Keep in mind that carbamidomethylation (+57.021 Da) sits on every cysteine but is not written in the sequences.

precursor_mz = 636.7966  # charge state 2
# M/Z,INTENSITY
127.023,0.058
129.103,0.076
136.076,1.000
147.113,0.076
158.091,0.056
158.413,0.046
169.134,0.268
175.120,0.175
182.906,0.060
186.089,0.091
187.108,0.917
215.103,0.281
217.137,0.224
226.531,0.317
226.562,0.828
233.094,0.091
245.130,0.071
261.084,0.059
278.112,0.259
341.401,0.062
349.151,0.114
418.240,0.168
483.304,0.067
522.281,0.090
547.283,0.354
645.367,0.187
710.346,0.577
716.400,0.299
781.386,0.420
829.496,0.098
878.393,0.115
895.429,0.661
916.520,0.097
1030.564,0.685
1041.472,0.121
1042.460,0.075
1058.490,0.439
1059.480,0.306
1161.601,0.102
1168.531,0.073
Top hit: DVYNAYETAAR
Estimated confidence: firm
Modified residues: none
Formula: C55H81N15O20
Calculated mass: 1271.5782 Da
Matched intensity: 57%
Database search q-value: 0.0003
Residues the ladder does not order: D1-V2, T8-A10
Peaks accounted for: immonium Y 136.08, a2 187.11, y8 895.43, y6 710.35, y9 1058.49, y7 781.39, y5 547.28, b2 215.10, int. YN 278.11, y1 175.12, y4 418.24, y9-NH3 1041.47, y8-NH3 878.39, int. YNA 349.15, int. NA 186.09, y1-NH3 158.09

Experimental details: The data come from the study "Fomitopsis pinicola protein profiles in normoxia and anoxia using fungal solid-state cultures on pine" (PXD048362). The sample was sourced from Fomitopsis pinicola. The proteins were cleaved with trypsin. Measurements were performed with Orbitrap Exploris 480 as the instrument.